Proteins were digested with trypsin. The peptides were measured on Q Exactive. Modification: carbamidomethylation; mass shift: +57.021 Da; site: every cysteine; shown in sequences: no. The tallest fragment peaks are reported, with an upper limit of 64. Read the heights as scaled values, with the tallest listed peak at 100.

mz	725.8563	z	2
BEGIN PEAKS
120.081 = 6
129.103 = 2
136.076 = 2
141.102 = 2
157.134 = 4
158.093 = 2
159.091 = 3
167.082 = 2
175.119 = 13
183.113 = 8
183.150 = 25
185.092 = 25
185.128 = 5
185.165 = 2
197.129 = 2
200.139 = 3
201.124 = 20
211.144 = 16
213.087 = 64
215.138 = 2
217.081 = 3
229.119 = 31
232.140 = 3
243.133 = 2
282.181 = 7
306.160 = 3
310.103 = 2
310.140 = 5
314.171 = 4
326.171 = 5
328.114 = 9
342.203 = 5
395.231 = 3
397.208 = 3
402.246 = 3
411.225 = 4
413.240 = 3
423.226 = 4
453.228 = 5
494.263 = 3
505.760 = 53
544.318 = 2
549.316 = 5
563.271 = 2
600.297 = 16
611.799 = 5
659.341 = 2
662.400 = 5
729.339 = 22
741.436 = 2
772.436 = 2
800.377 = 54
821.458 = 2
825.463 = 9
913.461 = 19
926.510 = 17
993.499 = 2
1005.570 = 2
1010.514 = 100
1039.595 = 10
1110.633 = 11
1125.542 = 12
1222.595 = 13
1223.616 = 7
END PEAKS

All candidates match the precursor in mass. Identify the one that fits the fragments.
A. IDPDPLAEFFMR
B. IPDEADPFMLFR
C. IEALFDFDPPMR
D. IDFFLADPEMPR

The answer is IDPDPLAEFFMR, option A.

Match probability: 99%
Explained peaks: 1010.514 y8+; 213.087 int(DP); 800.377 y6+; 505.760 y8++; 229.119 b2+; 183.150 int(PL-CO); 185.092 int(DP-CO); 729.339 y5+; 201.124 a2+; 913.461 y7+; 211.144 int(PL); 600.297 y4+; 1222.595 y10+; 175.119 y1+; 1125.542 y9+; 328.114 int(DPD); 282.181 int(PLA); 120.081 immonium F; 310.140 int(PDP); 453.228 y3+; 185.128 int(LA); 326.171 b3+; 611.799 y10++; 411.225 int(PLAE); 423.226 int(PDPL); 157.134 int(LA-CO); 314.171 int(LAE); 397.208 int(DPLA); 306.160 y2+; 494.263 int(PDPLA); 563.271 y9++; 158.093 y1-NH3+